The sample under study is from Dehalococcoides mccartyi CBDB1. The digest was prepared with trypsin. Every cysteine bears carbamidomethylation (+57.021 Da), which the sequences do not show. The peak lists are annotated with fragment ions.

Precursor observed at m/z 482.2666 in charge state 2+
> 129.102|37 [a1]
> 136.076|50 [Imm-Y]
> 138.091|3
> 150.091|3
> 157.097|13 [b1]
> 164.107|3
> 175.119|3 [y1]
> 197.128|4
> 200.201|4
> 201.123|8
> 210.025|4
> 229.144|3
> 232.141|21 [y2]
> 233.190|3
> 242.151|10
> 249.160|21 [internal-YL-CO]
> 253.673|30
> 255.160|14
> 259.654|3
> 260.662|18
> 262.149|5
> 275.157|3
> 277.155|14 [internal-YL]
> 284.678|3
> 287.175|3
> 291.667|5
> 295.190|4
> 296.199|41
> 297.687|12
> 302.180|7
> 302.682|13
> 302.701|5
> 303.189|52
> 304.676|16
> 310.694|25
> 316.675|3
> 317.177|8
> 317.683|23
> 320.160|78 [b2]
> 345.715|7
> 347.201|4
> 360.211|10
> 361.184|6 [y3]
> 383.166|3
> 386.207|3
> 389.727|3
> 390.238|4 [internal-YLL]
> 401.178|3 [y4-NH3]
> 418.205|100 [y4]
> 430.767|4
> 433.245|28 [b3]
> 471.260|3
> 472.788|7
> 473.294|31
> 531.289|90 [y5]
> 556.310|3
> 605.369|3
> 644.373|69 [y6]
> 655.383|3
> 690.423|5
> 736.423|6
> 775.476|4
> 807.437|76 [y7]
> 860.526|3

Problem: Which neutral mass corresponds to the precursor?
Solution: Evaluating 2 × (m/z − 1.00728) gives 962.519 Da.

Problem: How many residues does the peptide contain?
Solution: A total of 8 residues.

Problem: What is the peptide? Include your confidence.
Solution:
1. (carb)-IYLLGEGR (confidence 85%)